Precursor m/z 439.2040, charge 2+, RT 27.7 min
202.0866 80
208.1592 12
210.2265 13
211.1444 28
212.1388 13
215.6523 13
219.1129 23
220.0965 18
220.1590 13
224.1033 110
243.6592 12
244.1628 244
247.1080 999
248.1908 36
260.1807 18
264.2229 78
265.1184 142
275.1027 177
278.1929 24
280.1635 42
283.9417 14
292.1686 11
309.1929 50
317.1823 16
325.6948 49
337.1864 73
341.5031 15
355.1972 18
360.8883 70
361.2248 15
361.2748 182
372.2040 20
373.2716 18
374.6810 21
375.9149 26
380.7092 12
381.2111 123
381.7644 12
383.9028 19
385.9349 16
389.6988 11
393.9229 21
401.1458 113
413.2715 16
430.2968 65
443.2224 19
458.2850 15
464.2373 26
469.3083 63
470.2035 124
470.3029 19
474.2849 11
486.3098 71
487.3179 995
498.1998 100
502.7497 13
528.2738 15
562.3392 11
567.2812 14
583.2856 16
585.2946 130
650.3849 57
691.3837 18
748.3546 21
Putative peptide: EYGS[Phospho]PLK[Label:2H(4)]
Certainty: 0.99
Calculated monoisotopic mass: 876.3932 Da
Error: +0.3 ppm
Intensity explained: 46%
Cleavages seen: 5 of 6
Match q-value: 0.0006
Observed mass: 876.393 Da
Fragment annotation: y5-H3PO4+ (487.32), y5-H3PO4++ (244.16), y3+ (361.27), b2-H2O+ (275.10), a2+ (265.12), y5+ (585.29), y2+ (264.22), y4-H3PO4+ (430.30), y6-H3PO4+ (650.38), y6-H3PO4++ (325.69), int PL (211.14), y6+ (748.35), y6++ (374.68), y4+ (528.27), y5-H2O+ (567.28), y4-H3PO4++ (215.65)

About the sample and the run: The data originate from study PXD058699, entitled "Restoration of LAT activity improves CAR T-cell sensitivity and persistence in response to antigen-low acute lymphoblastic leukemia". Biological source: Homo sapiens. Recorded for this sample: strain: Jurkat (CD22BBz CAR clone) co-incubated with NALM6; material: cells; time: 15 min co-incubation; extract: phosphopeptides (TiO2 and Fe-NTA enrichment); fraction: high pH fraction 6. Cleavage enzyme: trypsin. Instrument: Q Exactive HF-X, HCD.